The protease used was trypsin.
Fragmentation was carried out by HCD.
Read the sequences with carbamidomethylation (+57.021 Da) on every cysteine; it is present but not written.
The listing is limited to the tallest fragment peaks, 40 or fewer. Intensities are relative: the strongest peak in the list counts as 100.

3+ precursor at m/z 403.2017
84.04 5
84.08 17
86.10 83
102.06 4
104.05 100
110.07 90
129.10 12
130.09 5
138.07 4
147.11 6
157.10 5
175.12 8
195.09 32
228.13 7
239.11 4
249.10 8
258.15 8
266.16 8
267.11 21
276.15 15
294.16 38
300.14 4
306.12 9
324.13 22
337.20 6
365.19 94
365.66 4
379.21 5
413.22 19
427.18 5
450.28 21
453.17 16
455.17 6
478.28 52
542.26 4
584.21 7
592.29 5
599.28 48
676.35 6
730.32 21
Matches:
1) HGVALMGEHEK, firm
Mods: none
Molecular formula: C51H82N16O16S
Monoisotopic mass: 1206.5815 Da
Intensity explained: 95%
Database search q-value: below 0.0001
Precursor neutral mass: 1206.583 Da
Order taken from the database: H1-G2, H9-E10
Peak annotations:
84.04 5 <imm. E-H2O>
84.08 17 <imm. K-NH3>
86.10 83 <imm. L/I>
102.06 4 <imm. E>
104.05 100 <imm. M>
110.07 90 <imm. H>
129.10 12 <y(1)-H2O+>
130.09 5 <y(1)-NH3+>
138.07 4 <unknown>
147.11 6 <y(1)+>
157.10 5 <GV internal>
175.12 8 <unknown>
195.09 32 <b(2)+>
228.13 7 <GVA internal>
239.11 4 <EH-CO internal>
249.10 8 <EH-H2O internal>
258.15 8 <y(2)-H2O+>
266.16 8 <a(3)+>
267.11 21 <EH internal>
276.15 15 <b(3)-H2O+>
294.16 38 <b(3)+>
300.14 4 <y(5)++>
306.12 9 <GEH-H2O internal>
324.13 22 <GEH internal>
337.20 6 <a(4)+>
365.19 94 <b(4)+>
365.66 4 <y(6)++>
379.21 5 <unknown>
413.22 19 <y(3)+>
427.18 5 <unknown>
450.28 21 <a(5)+>
453.17 16 <GEHE internal>
455.17 6 <MGEH internal>
478.28 52 <b(5)+>
542.26 4 <y(4)+>
584.21 7 <unknown>
592.29 5 <unknown>
599.28 48 <y(5)+>
676.35 6 <unknown>
730.32 21 <y(6)+>